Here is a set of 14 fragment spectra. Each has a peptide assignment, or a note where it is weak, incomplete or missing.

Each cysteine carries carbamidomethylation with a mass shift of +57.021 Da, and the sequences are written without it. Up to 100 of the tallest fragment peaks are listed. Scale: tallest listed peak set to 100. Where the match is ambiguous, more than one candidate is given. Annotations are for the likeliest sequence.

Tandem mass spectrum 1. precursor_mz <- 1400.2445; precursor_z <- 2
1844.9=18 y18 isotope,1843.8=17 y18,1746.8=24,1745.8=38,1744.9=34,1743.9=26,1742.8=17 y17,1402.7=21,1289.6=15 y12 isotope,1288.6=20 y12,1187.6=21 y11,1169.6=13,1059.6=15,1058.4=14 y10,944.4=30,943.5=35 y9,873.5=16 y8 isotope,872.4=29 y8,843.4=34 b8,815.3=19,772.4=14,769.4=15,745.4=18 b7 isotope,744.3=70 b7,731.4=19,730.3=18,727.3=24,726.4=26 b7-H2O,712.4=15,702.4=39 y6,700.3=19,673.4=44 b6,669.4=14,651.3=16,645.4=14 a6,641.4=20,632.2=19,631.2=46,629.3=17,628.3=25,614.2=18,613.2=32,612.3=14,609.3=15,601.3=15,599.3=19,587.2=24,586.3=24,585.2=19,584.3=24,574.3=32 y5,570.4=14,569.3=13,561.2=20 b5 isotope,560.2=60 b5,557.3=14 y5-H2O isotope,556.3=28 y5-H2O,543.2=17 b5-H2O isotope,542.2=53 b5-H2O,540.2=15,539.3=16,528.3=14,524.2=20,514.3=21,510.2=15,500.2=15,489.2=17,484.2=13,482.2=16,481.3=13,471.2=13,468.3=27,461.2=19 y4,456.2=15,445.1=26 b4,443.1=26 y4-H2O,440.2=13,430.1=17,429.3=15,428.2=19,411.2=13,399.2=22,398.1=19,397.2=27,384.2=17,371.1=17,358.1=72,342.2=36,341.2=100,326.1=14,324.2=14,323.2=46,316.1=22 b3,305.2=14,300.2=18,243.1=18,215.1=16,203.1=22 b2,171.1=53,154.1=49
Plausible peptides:
  AMLEDIAVLTGGQVITEDAGLKLENAK	99%
Organism: Trichodesmium erythraeum; Order taken from the database: A1-M2, G11-I15, G20-L21, E24-K27

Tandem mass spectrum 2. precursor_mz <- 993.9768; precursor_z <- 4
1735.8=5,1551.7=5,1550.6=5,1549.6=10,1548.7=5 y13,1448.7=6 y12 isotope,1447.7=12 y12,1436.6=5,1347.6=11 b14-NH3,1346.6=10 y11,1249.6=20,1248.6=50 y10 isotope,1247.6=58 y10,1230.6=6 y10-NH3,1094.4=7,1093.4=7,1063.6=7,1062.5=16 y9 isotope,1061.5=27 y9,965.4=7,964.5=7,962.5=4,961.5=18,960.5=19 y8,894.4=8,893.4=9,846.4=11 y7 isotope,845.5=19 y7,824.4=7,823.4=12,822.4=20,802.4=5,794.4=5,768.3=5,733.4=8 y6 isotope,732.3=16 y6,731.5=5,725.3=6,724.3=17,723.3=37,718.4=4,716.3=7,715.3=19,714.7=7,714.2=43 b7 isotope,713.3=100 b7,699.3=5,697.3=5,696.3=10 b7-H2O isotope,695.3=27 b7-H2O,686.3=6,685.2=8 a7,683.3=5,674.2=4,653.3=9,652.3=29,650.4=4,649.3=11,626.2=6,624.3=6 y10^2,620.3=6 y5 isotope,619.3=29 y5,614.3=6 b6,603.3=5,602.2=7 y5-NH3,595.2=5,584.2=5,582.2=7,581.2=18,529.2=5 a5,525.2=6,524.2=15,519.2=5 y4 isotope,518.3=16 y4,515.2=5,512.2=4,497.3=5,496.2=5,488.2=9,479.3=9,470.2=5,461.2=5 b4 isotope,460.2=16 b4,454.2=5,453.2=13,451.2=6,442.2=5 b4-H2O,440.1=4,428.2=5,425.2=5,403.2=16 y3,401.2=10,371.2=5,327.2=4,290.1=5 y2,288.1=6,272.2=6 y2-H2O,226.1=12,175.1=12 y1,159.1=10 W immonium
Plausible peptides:
  M[+15.9949]SPQPGVPPEEAGAAVAAESSTGTWTTVWTDLLTDLDR	90%
Organism: Trichodesmium erythraeum; Order taken from the database: M1-Q4, P5-G6, P8-W25

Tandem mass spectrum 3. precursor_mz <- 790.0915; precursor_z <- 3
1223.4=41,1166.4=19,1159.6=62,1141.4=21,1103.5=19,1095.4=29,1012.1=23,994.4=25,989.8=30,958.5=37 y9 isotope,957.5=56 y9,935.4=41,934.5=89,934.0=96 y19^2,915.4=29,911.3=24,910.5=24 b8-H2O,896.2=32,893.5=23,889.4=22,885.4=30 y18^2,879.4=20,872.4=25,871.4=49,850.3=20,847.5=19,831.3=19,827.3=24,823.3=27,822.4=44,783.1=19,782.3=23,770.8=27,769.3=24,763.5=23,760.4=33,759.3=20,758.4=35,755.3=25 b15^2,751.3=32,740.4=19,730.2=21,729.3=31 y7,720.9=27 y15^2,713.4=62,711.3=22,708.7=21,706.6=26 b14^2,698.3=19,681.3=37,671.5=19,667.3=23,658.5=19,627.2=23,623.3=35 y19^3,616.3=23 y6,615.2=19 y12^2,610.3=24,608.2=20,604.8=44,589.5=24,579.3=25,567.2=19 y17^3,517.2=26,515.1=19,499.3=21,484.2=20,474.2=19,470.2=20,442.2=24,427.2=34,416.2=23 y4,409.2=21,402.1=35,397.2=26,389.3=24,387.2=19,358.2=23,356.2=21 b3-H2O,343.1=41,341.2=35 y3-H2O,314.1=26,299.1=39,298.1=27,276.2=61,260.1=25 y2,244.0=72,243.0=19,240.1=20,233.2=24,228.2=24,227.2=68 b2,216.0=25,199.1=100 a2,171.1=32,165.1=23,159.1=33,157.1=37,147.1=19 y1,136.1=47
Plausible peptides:
  IIFQPAEEGPGGSKPMIEAGVLK	99%
Organism: Trichodesmium erythraeum; Order taken from the database: F3-Q4, G9-G11, G12-K14, E18-A19, G20-V21

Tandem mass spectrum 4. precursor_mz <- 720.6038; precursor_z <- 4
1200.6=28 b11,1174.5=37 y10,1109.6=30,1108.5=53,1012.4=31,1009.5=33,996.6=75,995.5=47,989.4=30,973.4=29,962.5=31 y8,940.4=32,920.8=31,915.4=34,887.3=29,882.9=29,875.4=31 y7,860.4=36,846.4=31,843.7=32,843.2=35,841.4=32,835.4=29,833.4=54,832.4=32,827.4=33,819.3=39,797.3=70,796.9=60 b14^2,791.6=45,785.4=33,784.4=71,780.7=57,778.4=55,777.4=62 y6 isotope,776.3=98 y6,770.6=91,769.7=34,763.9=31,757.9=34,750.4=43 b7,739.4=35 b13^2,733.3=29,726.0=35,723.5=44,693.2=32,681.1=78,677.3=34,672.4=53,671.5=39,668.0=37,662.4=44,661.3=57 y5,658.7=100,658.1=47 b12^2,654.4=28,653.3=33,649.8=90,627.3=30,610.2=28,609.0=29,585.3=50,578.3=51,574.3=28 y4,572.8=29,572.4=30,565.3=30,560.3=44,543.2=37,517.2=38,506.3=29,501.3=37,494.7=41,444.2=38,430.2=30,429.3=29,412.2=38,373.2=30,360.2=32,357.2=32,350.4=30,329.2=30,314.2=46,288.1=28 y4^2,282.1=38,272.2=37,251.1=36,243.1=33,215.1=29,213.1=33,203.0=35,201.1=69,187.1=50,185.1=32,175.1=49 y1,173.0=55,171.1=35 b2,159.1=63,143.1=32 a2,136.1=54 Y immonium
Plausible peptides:
  GLDVDHLTHVINYDLPDSVDSYVHR	99%
Organism: Trichodesmium erythraeum; Order taken from the database: G1-L2, D3-L7, T8-I11, P16-D17, Y22-H24

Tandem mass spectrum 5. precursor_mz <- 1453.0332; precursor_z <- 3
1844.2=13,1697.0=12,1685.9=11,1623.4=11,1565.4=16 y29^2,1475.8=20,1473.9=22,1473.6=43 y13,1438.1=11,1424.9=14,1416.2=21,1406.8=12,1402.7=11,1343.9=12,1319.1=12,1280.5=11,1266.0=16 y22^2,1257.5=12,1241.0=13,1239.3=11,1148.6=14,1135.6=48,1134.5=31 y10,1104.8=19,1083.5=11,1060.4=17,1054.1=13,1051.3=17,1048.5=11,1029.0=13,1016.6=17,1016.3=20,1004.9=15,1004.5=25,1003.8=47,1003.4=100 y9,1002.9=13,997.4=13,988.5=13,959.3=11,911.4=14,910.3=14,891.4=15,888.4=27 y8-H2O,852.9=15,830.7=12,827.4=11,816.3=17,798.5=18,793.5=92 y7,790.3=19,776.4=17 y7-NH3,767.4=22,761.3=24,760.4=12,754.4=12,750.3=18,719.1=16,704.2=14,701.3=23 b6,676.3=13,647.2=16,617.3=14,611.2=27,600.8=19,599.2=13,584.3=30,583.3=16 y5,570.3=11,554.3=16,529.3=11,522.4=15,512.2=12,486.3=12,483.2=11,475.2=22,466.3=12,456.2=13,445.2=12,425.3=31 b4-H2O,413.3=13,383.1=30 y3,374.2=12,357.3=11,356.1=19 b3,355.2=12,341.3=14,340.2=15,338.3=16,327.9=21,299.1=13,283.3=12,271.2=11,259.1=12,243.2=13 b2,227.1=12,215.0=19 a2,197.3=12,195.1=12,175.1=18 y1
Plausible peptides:
  ELLSEEELDAVGAGDQGLMFGFACNETPELMPLPISLAHR	90%
Organism: Trichodesmium erythraeum; Order taken from the database: E1-L2, S4-E6, E7-V11, G12-L18, M19-T27, P28-L30, P32-L33, P34-I35, S36-L37, A38-H39

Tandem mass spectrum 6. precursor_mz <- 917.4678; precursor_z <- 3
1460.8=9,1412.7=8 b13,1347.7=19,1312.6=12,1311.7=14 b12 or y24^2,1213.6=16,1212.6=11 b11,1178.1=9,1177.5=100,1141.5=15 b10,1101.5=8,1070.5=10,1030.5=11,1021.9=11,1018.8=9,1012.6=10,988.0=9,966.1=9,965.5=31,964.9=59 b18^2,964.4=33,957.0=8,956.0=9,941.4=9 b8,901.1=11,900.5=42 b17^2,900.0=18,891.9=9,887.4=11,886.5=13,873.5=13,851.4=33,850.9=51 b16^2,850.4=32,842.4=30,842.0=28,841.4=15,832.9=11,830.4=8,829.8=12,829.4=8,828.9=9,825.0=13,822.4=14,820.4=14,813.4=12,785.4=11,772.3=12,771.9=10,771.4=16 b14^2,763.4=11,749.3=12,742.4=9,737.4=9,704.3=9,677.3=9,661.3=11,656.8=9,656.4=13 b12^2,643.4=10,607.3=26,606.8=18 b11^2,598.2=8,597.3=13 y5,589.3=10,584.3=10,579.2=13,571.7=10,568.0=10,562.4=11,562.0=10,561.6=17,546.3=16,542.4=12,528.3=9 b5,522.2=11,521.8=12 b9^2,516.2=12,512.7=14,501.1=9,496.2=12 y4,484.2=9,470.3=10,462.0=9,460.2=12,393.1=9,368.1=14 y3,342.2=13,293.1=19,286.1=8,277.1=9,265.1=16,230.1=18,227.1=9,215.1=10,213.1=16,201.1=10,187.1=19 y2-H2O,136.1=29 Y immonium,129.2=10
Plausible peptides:
  KLSAQFEHTVAVTETGVEILTQYEG	99%
Organism: Trichodesmium erythraeum; Order taken from the database: K1-Q5, F6-H8, T15-G16, Y23-G25

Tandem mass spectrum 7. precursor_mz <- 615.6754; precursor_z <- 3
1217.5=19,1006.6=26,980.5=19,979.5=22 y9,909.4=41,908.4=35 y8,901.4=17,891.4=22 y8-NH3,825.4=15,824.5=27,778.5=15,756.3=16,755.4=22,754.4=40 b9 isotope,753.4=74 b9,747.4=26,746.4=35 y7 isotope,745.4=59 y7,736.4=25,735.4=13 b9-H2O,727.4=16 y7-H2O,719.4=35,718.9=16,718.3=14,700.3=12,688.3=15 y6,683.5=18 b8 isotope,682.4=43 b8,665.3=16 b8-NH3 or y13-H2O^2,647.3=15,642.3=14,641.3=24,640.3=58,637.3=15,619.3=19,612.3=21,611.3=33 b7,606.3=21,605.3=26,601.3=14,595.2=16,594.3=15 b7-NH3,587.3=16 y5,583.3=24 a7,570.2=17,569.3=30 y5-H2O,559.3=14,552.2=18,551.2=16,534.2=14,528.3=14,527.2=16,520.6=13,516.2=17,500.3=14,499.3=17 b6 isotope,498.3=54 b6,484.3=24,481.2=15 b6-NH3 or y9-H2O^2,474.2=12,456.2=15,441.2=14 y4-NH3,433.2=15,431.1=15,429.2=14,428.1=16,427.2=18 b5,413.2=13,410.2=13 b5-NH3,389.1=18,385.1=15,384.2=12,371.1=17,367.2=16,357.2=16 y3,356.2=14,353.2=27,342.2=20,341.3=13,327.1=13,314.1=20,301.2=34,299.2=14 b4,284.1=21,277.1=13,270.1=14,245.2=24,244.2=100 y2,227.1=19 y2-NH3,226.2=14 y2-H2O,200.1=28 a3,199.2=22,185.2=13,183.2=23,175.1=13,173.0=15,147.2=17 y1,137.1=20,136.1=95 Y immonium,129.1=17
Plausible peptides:
  IGGAQAIAALAYGTETIPK	99%
Organism: Trichodesmium erythraeum; Order taken from the database: I1-A4, E15-T16

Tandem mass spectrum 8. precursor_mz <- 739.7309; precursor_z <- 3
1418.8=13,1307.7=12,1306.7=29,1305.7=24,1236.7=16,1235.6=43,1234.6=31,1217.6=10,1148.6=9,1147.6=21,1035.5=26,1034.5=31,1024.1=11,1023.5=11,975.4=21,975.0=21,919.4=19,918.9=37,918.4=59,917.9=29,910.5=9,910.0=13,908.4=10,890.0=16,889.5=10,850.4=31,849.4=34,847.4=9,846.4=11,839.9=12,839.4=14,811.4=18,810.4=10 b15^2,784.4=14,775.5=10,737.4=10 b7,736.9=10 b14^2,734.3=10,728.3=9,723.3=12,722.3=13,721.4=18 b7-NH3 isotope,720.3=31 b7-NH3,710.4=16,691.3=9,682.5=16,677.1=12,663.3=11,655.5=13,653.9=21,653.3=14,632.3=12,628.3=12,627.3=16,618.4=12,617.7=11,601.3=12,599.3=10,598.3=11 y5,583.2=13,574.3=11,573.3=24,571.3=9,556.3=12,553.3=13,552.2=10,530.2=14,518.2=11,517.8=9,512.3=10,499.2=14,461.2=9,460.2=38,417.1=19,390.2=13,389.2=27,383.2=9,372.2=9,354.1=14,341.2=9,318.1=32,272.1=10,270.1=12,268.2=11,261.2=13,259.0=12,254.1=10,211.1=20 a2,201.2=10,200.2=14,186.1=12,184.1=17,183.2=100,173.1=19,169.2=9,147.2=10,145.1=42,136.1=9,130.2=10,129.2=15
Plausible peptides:
  [+42.0106]-PVVSLAQLLESGVHFGHQTR	80%

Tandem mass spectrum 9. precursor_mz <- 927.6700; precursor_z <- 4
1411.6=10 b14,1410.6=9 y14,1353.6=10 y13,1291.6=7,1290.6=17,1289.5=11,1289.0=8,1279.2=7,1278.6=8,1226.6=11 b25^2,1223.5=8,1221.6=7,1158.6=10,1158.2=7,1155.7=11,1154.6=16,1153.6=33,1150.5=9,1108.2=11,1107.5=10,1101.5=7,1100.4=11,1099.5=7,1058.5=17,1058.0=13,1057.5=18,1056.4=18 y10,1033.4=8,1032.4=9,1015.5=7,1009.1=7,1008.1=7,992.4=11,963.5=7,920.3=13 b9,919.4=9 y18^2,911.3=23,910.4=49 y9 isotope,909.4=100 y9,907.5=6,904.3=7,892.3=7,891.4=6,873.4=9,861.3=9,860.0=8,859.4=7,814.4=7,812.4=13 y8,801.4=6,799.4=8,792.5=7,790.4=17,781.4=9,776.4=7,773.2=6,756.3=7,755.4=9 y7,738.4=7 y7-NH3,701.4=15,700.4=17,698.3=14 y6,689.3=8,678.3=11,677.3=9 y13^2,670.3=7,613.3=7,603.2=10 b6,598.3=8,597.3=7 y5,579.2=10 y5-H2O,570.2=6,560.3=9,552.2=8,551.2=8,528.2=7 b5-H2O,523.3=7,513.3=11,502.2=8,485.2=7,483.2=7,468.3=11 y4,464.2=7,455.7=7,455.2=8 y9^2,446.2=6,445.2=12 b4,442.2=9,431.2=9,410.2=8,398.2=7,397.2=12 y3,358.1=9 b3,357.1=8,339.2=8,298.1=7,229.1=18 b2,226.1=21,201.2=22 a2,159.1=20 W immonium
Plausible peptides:
  DLESTGLGFMGM[+15.9949]GVSGGEEGALWGPSLM[+15.9949]PGGTEASYK	65%
  DLESTGLGFM[+15.9949]GMGVSGGEEGALWGPSLM[+15.9949]PGGTEASYK	30%
Organism: Trichodesmium erythraeum

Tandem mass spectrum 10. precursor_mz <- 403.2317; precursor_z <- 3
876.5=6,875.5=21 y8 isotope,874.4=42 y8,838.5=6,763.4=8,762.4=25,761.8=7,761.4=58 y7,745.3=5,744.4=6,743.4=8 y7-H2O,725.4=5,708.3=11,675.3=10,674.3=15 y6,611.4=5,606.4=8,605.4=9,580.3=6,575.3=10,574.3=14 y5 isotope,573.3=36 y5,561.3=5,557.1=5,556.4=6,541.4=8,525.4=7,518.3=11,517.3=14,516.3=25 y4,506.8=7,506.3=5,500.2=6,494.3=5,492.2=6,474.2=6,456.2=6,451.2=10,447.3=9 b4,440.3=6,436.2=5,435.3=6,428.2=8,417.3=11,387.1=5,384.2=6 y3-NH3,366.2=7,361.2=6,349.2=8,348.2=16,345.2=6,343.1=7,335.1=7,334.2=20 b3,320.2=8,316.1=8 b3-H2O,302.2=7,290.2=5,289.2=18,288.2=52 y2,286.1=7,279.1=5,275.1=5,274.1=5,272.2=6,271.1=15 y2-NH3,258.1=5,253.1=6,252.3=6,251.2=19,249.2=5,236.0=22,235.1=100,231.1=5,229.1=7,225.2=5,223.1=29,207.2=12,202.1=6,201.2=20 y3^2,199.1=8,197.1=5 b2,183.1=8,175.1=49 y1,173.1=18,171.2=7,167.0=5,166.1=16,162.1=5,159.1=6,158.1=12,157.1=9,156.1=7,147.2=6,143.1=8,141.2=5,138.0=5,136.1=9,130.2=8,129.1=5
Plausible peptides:
  VPHISTGDILR	99%
Organism: Trichodesmium erythraeum; Order taken from the database: V1-P2

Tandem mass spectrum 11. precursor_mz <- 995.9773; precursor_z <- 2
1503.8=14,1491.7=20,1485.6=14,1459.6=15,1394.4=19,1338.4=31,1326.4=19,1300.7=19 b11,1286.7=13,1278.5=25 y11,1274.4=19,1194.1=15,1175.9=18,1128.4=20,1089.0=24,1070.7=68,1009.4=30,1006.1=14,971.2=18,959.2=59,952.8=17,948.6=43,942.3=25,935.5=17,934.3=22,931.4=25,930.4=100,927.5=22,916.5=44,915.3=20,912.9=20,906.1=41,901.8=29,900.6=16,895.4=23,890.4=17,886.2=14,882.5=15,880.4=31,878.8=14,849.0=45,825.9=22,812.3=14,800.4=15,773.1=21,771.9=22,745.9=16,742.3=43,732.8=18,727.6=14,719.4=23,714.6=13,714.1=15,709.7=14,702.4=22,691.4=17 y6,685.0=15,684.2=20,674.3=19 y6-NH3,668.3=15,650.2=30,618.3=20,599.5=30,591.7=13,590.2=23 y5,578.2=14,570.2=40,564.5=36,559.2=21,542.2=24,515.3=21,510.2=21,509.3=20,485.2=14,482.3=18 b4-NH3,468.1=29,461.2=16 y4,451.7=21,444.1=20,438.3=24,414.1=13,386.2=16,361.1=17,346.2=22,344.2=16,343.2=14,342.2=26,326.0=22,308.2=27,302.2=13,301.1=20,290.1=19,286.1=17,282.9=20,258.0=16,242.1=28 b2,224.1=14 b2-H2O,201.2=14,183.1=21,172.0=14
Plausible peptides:
  LQEQVDTEIDETENLSK	90%
Organism: Trichodesmium erythraeum; Order taken from the database: L1-Q2, E3-D6, T7-E11, N14-K17

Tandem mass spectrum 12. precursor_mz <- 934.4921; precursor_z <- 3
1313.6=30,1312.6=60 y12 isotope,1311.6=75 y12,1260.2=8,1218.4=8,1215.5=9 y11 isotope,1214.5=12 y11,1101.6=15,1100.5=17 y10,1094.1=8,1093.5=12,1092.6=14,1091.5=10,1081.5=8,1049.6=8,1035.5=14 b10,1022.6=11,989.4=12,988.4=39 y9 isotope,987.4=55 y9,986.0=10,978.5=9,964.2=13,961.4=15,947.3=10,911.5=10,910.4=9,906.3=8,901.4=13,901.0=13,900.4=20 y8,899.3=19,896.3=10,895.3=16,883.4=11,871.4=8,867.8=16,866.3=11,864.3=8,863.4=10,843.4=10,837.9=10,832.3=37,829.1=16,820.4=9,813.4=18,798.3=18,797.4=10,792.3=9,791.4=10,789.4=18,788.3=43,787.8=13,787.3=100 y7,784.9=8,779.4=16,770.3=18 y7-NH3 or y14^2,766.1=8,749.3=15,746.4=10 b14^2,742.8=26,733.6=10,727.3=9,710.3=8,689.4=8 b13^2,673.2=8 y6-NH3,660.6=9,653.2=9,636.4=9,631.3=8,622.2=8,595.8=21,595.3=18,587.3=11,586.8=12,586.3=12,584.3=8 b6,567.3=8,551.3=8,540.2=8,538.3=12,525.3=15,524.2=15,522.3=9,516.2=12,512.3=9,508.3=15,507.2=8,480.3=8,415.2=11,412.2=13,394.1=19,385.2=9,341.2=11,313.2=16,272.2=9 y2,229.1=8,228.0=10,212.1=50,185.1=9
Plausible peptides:
  TSPNPSKPLILDNLPNISLPNSGCPR	90%
Organism: Trichodesmium erythraeum; Order taken from the database: T1-S6, K7-I10, L11-N13, P20-C24, P25-R26

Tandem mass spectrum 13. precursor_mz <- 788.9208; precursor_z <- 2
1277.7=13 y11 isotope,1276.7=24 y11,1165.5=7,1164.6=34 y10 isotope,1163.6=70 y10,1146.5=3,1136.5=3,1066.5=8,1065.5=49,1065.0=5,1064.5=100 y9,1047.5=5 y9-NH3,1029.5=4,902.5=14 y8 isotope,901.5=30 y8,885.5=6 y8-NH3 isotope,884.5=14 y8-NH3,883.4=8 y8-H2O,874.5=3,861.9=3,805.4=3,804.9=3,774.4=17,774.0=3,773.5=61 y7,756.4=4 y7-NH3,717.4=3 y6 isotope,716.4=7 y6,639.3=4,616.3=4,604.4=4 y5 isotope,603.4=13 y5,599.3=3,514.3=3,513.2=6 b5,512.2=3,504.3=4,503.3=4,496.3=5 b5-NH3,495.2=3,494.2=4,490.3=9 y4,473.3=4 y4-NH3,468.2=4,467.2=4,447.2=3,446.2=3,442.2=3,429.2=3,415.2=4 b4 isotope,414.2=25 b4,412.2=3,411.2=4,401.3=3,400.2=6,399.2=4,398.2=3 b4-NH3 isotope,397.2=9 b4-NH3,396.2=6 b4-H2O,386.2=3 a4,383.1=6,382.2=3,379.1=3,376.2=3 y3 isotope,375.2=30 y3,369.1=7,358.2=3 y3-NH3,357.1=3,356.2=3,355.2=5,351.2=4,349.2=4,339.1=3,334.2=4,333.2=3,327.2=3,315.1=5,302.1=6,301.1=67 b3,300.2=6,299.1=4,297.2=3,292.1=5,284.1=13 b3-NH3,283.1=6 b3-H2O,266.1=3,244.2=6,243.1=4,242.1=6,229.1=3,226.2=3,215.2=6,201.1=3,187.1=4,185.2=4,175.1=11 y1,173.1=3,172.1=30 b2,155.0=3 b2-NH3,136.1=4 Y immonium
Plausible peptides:
  NGEIVYQGILDSLR	99%
Organism: Trichodesmium erythraeum; Order taken from the database: N1-G2, S12-L13

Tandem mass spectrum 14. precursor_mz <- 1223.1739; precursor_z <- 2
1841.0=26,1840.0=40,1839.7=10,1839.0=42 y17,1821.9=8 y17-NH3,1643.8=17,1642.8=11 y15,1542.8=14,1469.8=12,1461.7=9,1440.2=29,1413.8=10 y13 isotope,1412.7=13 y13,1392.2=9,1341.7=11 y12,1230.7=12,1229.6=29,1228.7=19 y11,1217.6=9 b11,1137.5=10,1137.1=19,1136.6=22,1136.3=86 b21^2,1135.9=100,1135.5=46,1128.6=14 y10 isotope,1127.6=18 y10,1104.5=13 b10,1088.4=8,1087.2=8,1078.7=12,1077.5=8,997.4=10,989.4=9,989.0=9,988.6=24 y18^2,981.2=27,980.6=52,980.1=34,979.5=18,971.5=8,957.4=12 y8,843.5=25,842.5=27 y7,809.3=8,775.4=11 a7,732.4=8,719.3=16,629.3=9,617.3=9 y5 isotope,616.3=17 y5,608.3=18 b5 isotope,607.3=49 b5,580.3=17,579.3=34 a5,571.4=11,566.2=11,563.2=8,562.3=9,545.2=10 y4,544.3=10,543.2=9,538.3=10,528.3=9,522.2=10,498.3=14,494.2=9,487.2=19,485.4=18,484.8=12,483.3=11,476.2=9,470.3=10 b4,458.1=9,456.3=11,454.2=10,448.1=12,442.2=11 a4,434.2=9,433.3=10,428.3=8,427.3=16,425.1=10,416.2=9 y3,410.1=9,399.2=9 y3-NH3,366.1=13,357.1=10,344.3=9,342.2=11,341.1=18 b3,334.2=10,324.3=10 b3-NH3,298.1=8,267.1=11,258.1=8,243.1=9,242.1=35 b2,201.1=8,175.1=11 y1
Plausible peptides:
  IQVEHPVTEAITGLDLIAEQIR	99%
Organism: Trichodesmium erythraeum; Order taken from the database: I1-Q2, P6-V7, T8-E9, G13-L14, Q20-I21

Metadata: Species of origin: Trichodesmium erythraeum IMS101. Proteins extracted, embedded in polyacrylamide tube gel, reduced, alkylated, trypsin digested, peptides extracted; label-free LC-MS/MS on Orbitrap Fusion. Experimental condition: strain: IMS101. Proteins were cut into peptides with trypsin. Instrument | Orbitrap Fusion. Fragment masses are of low resolution, good to about 0.5 m/z.